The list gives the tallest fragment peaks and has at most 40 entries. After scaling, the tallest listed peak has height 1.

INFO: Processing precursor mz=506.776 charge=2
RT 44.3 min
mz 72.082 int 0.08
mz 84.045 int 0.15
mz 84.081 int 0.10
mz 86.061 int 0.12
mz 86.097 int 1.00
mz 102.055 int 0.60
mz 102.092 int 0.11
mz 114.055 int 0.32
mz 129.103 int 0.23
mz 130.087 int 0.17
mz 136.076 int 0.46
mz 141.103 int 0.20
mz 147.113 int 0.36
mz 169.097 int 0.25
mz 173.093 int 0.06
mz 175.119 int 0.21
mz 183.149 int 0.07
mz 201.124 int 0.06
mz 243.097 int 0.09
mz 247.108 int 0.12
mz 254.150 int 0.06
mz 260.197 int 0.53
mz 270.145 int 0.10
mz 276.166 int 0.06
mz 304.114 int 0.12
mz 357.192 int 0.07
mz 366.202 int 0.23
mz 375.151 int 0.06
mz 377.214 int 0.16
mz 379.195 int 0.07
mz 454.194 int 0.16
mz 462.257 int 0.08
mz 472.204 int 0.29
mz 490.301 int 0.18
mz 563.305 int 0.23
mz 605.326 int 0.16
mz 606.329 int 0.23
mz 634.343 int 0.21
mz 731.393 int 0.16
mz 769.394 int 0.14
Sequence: [Gln->pyro-Glu]-QGLPATSDIK
Reliability: firm, 99%
Not ruled out: -
Monoisotopic mass: 1011.5237 Da | Intensity explained: 59% | Bonds covered: 6 of 9 | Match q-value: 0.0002 | Protein's organism: Felis catus
Fragment ions: 84.045 is a1 | 84.081 is immonium K-NH3 | 86.097 is immonium L/I | 129.103 is y1-H2O | 130.087 is y1-NH3 | 141.103 is int(PA-CO) | 147.113 is y1 | 169.097 is int(PA) | 173.093 is int(AT) | 254.150 is a3 | 260.197 is y2 | 270.145 is int(PAT) | 304.114 is int(TSD) | 357.192 is y7-H2O^2 | 366.202 is y7^2 | 375.151 is int(ATSD) | 379.195 is b4 | 462.257 is y4 | 472.204 is int(PATSD) | 563.305 is y5 | 634.343 is y6 | 731.393 is y7

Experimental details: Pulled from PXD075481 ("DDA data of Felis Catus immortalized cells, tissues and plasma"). Sample species: Felis catus. Sample details: material: brain tissue; health: healthy. Cleavage enzyme: trypsin. Instrument and fragmentation method: Q Exactive HF, HCD.